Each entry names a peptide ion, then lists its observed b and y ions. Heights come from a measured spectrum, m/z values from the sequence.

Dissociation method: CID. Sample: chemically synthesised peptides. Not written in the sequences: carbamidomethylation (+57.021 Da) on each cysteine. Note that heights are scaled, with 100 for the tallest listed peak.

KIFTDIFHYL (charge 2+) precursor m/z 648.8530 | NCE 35
242.186  8 "b2"
295.165  22 "y2"
389.255  4 "b3"
432.224  20 "y3"
433.245  8 "b7^2"
490.302  55 "b4"
501.774  100 "b8^2"
528.263  2 "y8^2"
579.293  20 "y4"
583.306  61 "b9^2"
605.329  24 "b5"
692.377  18 "y5"
718.413  10 "b6"
807.404  6 "y6"
865.482  24 "b7"
908.451  18 "y7"
1002.541  41 "b8"
1055.520  43 "y8"
1168.604  24 "y9"

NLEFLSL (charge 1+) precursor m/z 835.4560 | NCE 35
357.177  9 "b3"
479.286  12 "y4"
504.245  26 "b4"
608.329  8 "y5"
617.329  100 "b5"
704.361  65 "b6"

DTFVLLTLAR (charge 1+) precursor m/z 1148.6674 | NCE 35
364.150  1 "b3"
460.288  1 "y4"
463.219  5 "b4"
573.372  2 "y5"
576.303  6 "b5"
686.456  3 "y6"
689.387  3 "b6"
785.524  2 "y7"
790.435  4 "b7"
903.519  18 "b8"
932.593  5 "y8"
974.556  2 "b9"
1033.641  100 "y9"

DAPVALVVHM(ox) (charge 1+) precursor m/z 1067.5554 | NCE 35
303.112  6 "y2"
383.193  3 "b4"
402.181  22 "y3"
454.230  6 "b5"
501.249  12 "y4"
567.314  24 "b6"
614.333  10 "y5"
666.382  56 "b7"
685.370  14 "y6"
765.451  55 "b8"
881.491  23 "y8"
902.509  100 "b9"
952.528  40 "y9"

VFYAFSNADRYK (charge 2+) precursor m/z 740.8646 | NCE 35
247.144  18 "b2"
310.176  7 "y2"
410.207  28 "b3"
427.212  2 "y7^2"
466.277  54 "y3"
481.245  13 "b4"
500.746  9 "y8^2"
536.265  15 "y9^2"
581.304  13 "y4"
586.280  2 "b10^2"
617.796  100 "y10^2"
628.313  9 "b5"
652.341  14 "y5"
691.330  33 "y11^2"
715.345  2 "b6"
766.384  29 "y6"
829.388  2 "b7"
853.416  78 "y7"
900.425  4 "b8"
1000.485  70 "y8"
1015.452  14 "b9"
1071.522  51 "y9"
1171.553  16 "b10"
1234.585  31 "y10"
1334.616  14 "b11"

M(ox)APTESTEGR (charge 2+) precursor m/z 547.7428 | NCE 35
219.080  21 "b2"
232.140  6 "y2"
361.183  2 "y3"
417.180  3 "b4"
438.707  55 "y8^2"
462.231  5 "y4"
633.255  1 "b6"
678.305  7 "y6"
779.353  4 "y7"
863.345  2 "b8"
876.406  100 "y8"
947.443  3 "y9"

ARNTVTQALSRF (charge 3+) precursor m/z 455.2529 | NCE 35
166.086  13 "y1"
261.655  6 "y4^2"
271.656  5 "b5^2"
297.174  7 "y5^2"
322.187  21 "y2"
361.203  14 "y6^2"
386.209  34 "b7^2"
409.219  45 "y3"
411.727  40 "y7^2"
421.728  56 "b8^2"
443.236  15 "b4"
478.270  42 "b9^2"
522.303  81 "y4"
542.305  32 "b5"
593.341  48 "y5"
599.836  100 "b11^2"
643.352  14 "b6"
721.399  9 "y6"
771.411  6 "b7"
822.447  7 "y7"
842.448  5 "b8"

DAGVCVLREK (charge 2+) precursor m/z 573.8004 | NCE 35
187.071  5 "b2"
244.093  17 "b3"
276.155  2 "y2"
343.161  6 "b4"
402.723  12 "y6^2"
432.257  15 "y3"
452.258  10 "y7^2"
480.768  42 "y8^2"
500.748  2 "b9^2"
503.192  5 "b5"
516.287  100 "y9^2"
545.341  29 "y4"
602.260  4 "b6"
644.409  15 "y5"
715.344  3 "b7"
804.440  68 "y6"
871.445  8 "b8"
903.508  5 "y7"
960.530  5 "y8"
1000.488  11 "b9"